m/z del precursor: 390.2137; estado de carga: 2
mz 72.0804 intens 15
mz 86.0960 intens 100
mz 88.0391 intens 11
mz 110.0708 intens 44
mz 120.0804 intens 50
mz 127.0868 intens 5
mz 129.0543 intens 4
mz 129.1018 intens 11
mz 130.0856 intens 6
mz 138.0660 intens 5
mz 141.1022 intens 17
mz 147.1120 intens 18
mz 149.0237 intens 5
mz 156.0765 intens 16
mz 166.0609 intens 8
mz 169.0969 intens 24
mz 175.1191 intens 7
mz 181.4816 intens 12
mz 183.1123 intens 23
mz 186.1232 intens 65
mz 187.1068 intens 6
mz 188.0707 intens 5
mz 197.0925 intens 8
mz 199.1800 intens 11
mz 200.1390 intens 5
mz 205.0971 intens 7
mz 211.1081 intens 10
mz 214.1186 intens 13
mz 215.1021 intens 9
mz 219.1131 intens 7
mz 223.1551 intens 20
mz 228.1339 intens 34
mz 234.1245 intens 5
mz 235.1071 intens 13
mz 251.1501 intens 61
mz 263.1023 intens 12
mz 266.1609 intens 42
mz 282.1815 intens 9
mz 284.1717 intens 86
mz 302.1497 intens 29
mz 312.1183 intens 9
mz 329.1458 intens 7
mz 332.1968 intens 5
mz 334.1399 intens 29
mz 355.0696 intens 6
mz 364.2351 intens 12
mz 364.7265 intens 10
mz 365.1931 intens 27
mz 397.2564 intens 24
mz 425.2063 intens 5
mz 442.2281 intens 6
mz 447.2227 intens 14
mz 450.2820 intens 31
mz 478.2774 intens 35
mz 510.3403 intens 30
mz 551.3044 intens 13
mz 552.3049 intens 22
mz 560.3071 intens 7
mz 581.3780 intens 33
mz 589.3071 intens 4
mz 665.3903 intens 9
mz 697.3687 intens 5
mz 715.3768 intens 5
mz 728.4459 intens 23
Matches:
- HLGGIPW, very likely
Formula: C38H54N10O8 | Calculated monoisotopic mass: 778.4126 Da | Bonds covered: 4 of 6 | Protein match: Cytochrome b-c1 complex subunit 1, mitochondrial (UQCRC1, P31930) | Location: 249-255 | Taxon: Homo sapiens | Precursor neutral mass: 778.413 Da | Stretches of unproven order: H1-L2
Fragment assignments:
mz 72.0804 intens 15 <?>
mz 86.0960 intens 100 <L/I immonium>
mz 88.0391 intens 11 <?>
mz 110.0708 intens 44 <H immonium>
mz 120.0804 intens 50 <?>
mz 127.0868 intens 5 <?>
mz 129.0543 intens 4 <?>
mz 129.1018 intens 11 <?>
mz 130.0856 intens 6 <?>
mz 138.0660 intens 5 <?>
mz 141.1022 intens 17 <?>
mz 147.1120 intens 18 <?>
mz 149.0237 intens 5 <?>
mz 156.0765 intens 16 <?>
mz 166.0609 intens 8 <?>
mz 169.0969 intens 24 <?>
mz 175.1191 intens 7 <?>
mz 181.4816 intens 12 <?>
mz 183.1123 intens 23 <?>
mz 186.1232 intens 65 <?>
mz 187.1068 intens 6 <?>
mz 188.0707 intens 5 <?>
mz 197.0925 intens 8 <?>
mz 199.1800 intens 11 <?>
mz 200.1390 intens 5 <?>
mz 205.0971 intens 7 <y1>
mz 211.1081 intens 10 <?>
mz 214.1186 intens 13 <?>
mz 215.1021 intens 9 <?>
mz 219.1131 intens 7 <?>
mz 223.1551 intens 20 <a2>
mz 228.1339 intens 34 <int LGG>
mz 234.1245 intens 5 <?>
mz 235.1071 intens 13 <?>
mz 251.1501 intens 61 <b2>
mz 263.1023 intens 12 <?>
mz 266.1609 intens 42 <?>
mz 282.1815 intens 9 <?>
mz 284.1717 intens 86 <?>
mz 302.1497 intens 29 <y2>
mz 312.1183 intens 9 <?>
mz 329.1458 intens 7 <?>
mz 332.1968 intens 5 <?>
mz 334.1399 intens 29 <?>
mz 355.0696 intens 6 <?>
mz 364.2351 intens 12 <?>
mz 364.7265 intens 10 <?>
mz 365.1931 intens 27 <b4>
mz 397.2564 intens 24 <?>
mz 425.2063 intens 5 <?>
mz 442.2281 intens 6 <?>
mz 447.2227 intens 14 <?>
mz 450.2820 intens 31 <a5>
mz 478.2774 intens 35 <b5>
mz 510.3403 intens 30 <?>
mz 551.3044 intens 13 <?>
mz 552.3049 intens 22 <?>
mz 560.3071 intens 7 <?>
mz 581.3780 intens 33 <?>
mz 589.3071 intens 4 <?>
mz 665.3903 intens 9 <?>
mz 697.3687 intens 5 <?>
mz 715.3768 intens 5 <?>
mz 728.4459 intens 23 <?>

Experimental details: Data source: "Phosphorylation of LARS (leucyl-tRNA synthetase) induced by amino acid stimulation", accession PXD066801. The sample comes from Homo sapiens. Experimental condition: strain: HEK293T; material: cells; genotype: overexpression of FLAG-tagged LARS; extract: anti-FLAG affinity purification, in-gel digest of LARS band. The proteins underwent trypsin digestion. Mass spectrometer used: Orbitrap Eclipse.